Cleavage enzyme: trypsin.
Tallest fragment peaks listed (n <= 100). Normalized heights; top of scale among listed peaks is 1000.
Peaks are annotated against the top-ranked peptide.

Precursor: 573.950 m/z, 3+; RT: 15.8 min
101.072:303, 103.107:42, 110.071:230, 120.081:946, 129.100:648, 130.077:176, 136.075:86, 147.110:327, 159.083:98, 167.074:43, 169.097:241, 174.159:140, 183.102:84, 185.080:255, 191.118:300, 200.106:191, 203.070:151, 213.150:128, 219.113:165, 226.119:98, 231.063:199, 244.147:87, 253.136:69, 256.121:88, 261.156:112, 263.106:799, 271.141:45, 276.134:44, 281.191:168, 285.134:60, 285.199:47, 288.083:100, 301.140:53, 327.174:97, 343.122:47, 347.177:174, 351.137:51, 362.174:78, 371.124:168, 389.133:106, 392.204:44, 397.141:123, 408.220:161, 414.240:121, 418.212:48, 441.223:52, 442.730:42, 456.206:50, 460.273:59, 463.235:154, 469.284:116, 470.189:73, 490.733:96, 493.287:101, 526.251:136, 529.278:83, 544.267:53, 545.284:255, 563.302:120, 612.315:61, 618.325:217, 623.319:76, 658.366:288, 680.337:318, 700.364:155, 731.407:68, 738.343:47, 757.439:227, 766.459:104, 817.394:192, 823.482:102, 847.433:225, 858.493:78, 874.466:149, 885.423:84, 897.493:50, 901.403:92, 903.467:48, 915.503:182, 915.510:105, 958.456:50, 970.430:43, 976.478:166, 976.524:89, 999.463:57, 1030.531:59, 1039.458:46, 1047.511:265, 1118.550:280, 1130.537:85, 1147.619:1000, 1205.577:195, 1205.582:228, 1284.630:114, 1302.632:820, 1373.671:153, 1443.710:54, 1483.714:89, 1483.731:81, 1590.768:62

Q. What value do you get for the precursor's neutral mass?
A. From (m/z − 1.00728) × 3 we get 1718.828 Da.

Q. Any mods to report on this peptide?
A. No, there is none to report.

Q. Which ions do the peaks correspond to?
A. 563.302 is y5, 700.364 is y6, 847.433 is y7, 976.478 is y8, 1047.511 is y9, 1118.550 is y10, 1205.582 is y11, 1302.632 is y12, 1373.671 is y13, 219.113 is b2, 418.212 is b4, 958.456 is y8-H2O, 1284.630 is y12-H2O, 1483.714 is y14-H2O, 191.118 is a2, 271.141 is AQA internal, 456.206 is PSAAE internal, 101.072 is Imm-Q, 110.071 is Imm-H, 120.081 is Imm-F

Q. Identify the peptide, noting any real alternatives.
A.
* FAQAPSAAEFHTESVK 99%

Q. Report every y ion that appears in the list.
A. y5, y6, y7, y8, y9, y10, y11, y12 and y13.

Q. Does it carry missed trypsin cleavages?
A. No site was missed.